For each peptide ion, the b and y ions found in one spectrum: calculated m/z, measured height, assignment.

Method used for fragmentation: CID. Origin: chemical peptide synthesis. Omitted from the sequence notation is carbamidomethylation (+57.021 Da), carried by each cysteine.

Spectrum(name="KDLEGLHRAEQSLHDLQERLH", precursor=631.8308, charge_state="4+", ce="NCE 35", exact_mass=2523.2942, peak_list=[(179.110,1,"b3^2"),(185.440,1,"y4^3"),(213.135,1,"y3^2"),(228.126,1,"y5^3"),(244.129,4,"b2"),(265.145,1,"b7^3"),(269.161,3,"y2"),(272.142,1,"b5^2"),(304.163,1,"y7^3"),(317.179,1,"b8^3"),(341.685,3,"y5^2"),(357.213,3,"b3"),(387.544,1,"y9^3"),(397.214,2,"b7^2"),(398.227,13,"y6^2"),(416.555,1,"y10^3"),(425.262,9,"y3"),(426.558,5,"b11^3"),(455.569,11,"b12^3"),(455.741,11,"y7^2"),(459.241,2,"y11^3"),(475.264,3,"b8^2"),(486.256,6,"b4"),(493.263,3,"b13^3"),(502.255,3,"y12^3"),(510.783,3,"b9^2"),(524.270,35,"y8^2"),(543.277,4,"b5"),(554.305,27,"y4"),(575.304,15,"b10^2"),(577.292,63,"b15^3"),(577.968,41,"y14^3"),(580.812,5,"y9^2"),(614.987,40,"b16^3"),(623.654,77,"y15^3"),(639.333,3,"b11^2"),(656.361,5,"b6"),(657.673,10,"b17^3"),(661.349,7,"y16^3"),(680.356,37,"y17^3"),(682.363,54,"y5"),(688.357,6,"y11^2"),(700.687,11,"b18^3"),(723.370,17,"y18^3"),(739.392,24,"b13^2"),(752.879,42,"y12^2"),(761.065,100,"y19^3"),(788.397,13,"y13^2"),(790.416,15,"b20^3"),(793.420,43,"b7"),(795.447,36,"y6"),(807.921,9,"b14^2"),(865.434,30,"b15^2"),(866.448,14,"y14^2"),(910.474,35,"y7"),(921.977,10,"b16^2"),(934.977,3,"y15^2"),(949.521,1,"b8"),(991.519,1,"y16^2"),(1020.030,2,"y17^2"),(1020.559,3,"b9"),(1047.533,9,"y8"),(1050.527,3,"b18^2"),(1084.551,2,"y18^2"),(1128.578,1,"b19^2"),(1149.601,1,"b10"),(1160.617,1,"y9"),(1185.120,1,"b20^2"),(1198.607,1,"y20^2"),(1247.649,1,"y10"),(1277.660,1,"b11"),(1375.708,1,"y11"),(1477.776,1,"b13"),(1504.750,1,"y12"),(1575.787,1,"y13")])

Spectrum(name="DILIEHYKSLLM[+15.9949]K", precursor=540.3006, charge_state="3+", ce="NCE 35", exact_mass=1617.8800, peak_list=[(229.118,7,"b2"),(294.148,1,"y2"),(304.178,1,"y5^2"),(342.202,3,"b3"),(361.198,1,"b6^2"),(368.225,1,"y6^2"),(407.232,1,"y3"),(442.729,1,"b7^2"),(449.757,2,"y7^2"),(455.286,1,"b4"),(506.777,1,"b8^2"),(518.286,2,"y8^2"),(520.316,1,"y4"),(582.808,8,"y9^2"),(584.329,1,"b5"),(606.835,1,"b10^2"),(607.348,3,"y5"),(639.350,16,"y10^2"),(695.892,100,"y11^2"),(721.388,1,"b6"),(735.443,1,"y6"),(736.895,1,"b12^2"),(752.434,1,"y12^2"),(884.451,1,"b7"),(898.507,1,"y7"),(1012.546,1,"b8"),(1035.566,1,"y8"),(1099.578,1,"b9"),(1164.608,1,"y9")])

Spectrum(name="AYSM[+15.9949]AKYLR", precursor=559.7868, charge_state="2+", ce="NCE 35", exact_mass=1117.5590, peak_list=[(175.119,9,"y1"),(235.108,14,"b2"),(288.203,10,"y2"),(290.184,1,"y4^2"),(322.140,7,"b3"),(325.703,1,"y5^2"),(399.221,14,"y6^2"),(416.189,1,"b7^2"),(442.737,100,"y7^2"),(451.266,55,"y3"),(469.175,4,"b4"),(524.268,27,"y8^2"),(540.212,9,"b5"),(579.361,29,"y4"),(650.398,40,"y5"),(668.307,4,"b6"),(797.434,14,"y6"),(831.371,5,"b7"),(884.466,46,"y7"),(944.455,13,"b8"),(1047.529,1,"y8")])

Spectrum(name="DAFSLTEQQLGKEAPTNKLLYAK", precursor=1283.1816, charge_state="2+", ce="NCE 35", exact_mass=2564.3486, peak_list=[(381.213,6,"y3"),(421.172,2,"b4"),(494.297,17,"y4"),(534.256,3,"b5"),(607.381,18,"y5"),(624.353,2,"y11^2"),(635.304,7,"b6"),(688.401,1,"y12^2"),(724.357,1,"b13^2"),(735.476,9,"y6"),(764.346,8,"b7"),(773.454,1,"y14^2"),(808.402,1,"b15^2"),(837.483,3,"y15^2"),(849.519,8,"y7"),(892.405,22,"b8"),(901.512,68,"y16^2"),(950.567,6,"y8"),(966.033,9,"y17^2"),(979.995,3,"b18^2"),(1016.557,21,"y18^2"),(1020.463,21,"b9"),(1036.537,11,"b19^2"),(1047.620,98,"y9"),(1073.099,14,"y19^2"),(1093.079,15,"b20^2"),(1116.615,38,"y20^2"),(1118.657,83,"y10"),(1133.547,35,"b10"),(1174.610,16,"b21^2"),(1190.569,28,"b11"),(1210.129,26,"b22^2"),(1225.668,100,"y22^2"),(1247.699,52,"y11"),(1318.664,5,"b12"),(1375.794,19,"y12"),(1432.816,84,"y13"),(1447.706,51,"b13"),(1518.743,67,"b14"),(1545.900,40,"y14"),(1615.796,2,"b15"),(1673.958,14,"y15"),(1716.844,3,"b16"),(1802.017,9,"y16"),(1830.887,9,"b17"),(1931.060,6,"y17"),(1958.982,12,"b18")])

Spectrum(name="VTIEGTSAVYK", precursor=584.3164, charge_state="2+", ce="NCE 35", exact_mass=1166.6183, peak_list=[(201.123,15,"b2"),(284.160,1,"y5^2"),(310.176,15,"y2"),(314.207,2,"b3"),(334.684,1,"y6^2"),(363.195,1,"y7^2"),(409.245,5,"y3"),(443.250,30,"b4"),(480.282,6,"y4"),(484.258,90,"y9^2"),(500.271,3,"b5"),(534.782,12,"y10^2"),(567.314,16,"y5"),(601.319,2,"b6"),(668.361,17,"y6"),(688.351,1,"b7"),(725.383,100,"y7"),(759.388,2,"b8"),(854.425,75,"y8"),(858.457,6,"b9"),(967.509,64,"y9"),(1021.520,2,"b10"),(1068.557,7,"y10")])

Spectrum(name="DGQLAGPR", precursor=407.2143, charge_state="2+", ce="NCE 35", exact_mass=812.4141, peak_list=[(173.056,10,"b2"),(175.119,17,"y1"),(257.161,2,"y5^2"),(272.172,16,"y2"),(301.114,24,"b3"),(321.190,21,"y6^2"),(329.193,100,"y3"),(400.230,47,"y4"),(414.198,12,"b4"),(485.235,39,"b5"),(513.314,25,"y5"),(542.257,9,"b6"),(639.310,9,"b7"),(641.373,2,"y6"),(698.394,1,"y7")])